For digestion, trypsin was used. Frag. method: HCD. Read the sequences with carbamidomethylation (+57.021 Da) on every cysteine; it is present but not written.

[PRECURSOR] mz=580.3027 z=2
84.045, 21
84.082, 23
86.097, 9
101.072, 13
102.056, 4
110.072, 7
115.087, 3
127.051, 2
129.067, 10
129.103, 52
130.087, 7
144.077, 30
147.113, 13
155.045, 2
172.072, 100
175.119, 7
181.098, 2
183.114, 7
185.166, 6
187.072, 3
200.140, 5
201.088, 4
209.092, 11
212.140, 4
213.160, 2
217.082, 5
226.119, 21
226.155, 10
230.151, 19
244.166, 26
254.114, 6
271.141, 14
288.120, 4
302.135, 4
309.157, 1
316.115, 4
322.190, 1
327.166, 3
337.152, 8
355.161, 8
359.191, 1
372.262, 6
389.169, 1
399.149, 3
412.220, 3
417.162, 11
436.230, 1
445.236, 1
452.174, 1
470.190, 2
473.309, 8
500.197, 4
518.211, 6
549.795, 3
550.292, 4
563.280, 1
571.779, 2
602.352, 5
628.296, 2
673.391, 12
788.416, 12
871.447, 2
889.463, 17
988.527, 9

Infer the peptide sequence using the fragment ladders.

Since the precursor at m/z 580.3027 has charge 2+, its neutral mass is 1158.591 Da.

y series read C-terminus first; origin at water plus a proton (19.018):
y1 147.113: +128.095 = K
y2 244.166: +97.053 = P
y3 372.262: +128.096 = K
y4 473.309: +101.047 = T
y5 602.352: +129.043 = E
y6 673.391: +71.039 = A
y7 788.416: +115.025 = D
y8 889.463: +101.047 = T
y9 988.527: +99.064 = V
Gap from the last y ion to MH+: 171.07 = tentatively G + N, order unknown

Take a proton (1.007) as the start and read the b series from the N-terminus:
b 172.072: +171.065 = tentatively G + N, order unknown
b 271.141: +99.069 = V

What the steps support is <gap 171.065>VTDAETKPK; they leave the rest open.

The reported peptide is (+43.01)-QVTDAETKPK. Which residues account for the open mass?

- (+43.01)-Q: calculated 171.064, observed 171.065
The whole peptide comes to 1158.588 Da, against 1158.591 measured.

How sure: almost certain
Peak labels: 172.072 [b1], 129.103 [y1-H2O], 144.077 [a1], 244.166 [y2], 84.082 [immonium K-NH3], 84.045 [immonium E-H2O], 230.151 [TK internal], 889.463 [y8], 271.141 [b2], 101.072 [immonium Q], 147.113 [y1], 673.391 [y6], 788.416 [y7], 417.162 [TDAE internal], 226.155 [y2-H2O], 988.527 [y9], 473.309 [y4], 355.161 [b3-NH3], 130.087 [y1-NH3], 254.114 [b2-NH3], 372.262 [y3], 602.352 [y5], 217.082 [TD internal], 316.115 [DAE internal], 212.140 [TK-H2O internal], 288.120 [TDA internal], 201.088 [AE internal], 102.056 [immonium E], 302.135 [AET internal], 187.072 [DA internal], 470.190 [b4-NH3], 871.447 [y8-H2O], 445.236 [y8++], 436.230 [y8-H2O++], 359.191 [ETK internal]